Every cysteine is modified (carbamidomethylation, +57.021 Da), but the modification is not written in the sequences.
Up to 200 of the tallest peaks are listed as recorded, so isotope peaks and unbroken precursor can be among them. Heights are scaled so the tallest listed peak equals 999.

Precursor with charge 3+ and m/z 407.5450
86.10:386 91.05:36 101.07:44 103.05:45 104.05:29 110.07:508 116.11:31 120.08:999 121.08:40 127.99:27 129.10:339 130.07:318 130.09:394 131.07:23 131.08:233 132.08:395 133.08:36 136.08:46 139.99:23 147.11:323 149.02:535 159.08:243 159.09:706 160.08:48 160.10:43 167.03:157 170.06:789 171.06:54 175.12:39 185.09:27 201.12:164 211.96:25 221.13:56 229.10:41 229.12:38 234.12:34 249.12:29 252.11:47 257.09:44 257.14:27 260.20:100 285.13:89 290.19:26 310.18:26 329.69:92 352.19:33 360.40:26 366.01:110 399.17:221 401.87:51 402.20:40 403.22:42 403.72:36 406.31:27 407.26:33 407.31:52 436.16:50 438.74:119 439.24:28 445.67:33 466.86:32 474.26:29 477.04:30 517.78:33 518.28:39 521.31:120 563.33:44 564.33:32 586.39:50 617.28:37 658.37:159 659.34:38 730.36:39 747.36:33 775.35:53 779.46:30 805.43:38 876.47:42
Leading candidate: WSAAFHNFIK
Probability correct: 99%
Alternatives: none
Elemental formula: C60H81N15O13
Calculated monoisotopic mass: 1219.6138 Da
Mass error: -0.5 ppm
Explained intensity: 58%
Backbone bonds with an ion: 8 of 9
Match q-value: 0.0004
Order taken from the database: N7-F8
Labelled peaks: 147.11 (y1), 260.20 (y2), 521.31 (y4), 658.37 (y5), 329.69 (y5^2), 805.43 (y6), 403.22 (y6^2), 876.47 (y7), 438.74 (y7^2), 474.26 (y8^2), 517.78 (y9^2), 129.10 (y1-18), 130.09 (y1-17), 399.17 (b7-17^2), 401.87 (prec-17^3), 131.08 (int. SA-28), 159.08 (int. SA), 252.11 (int. HN), 257.14 (int. FH-28), 285.13 (int. FH), 86.10 (imm(L/I)), 110.07 (imm(H)), 120.08 (imm(F)), 159.09 (imm(W)), 121.08 (imm(F)+i), 160.10 (imm(W)+i), 402.20 (prec-17^3+i), 403.72 (y6^2+i), 439.24 (y7^2+i), 518.28 (y9^2+i)

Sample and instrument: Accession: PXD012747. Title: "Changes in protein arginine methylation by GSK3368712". organism=Homo sapiens. Enzyme: trypsin. Note that fragmentation was by HCD.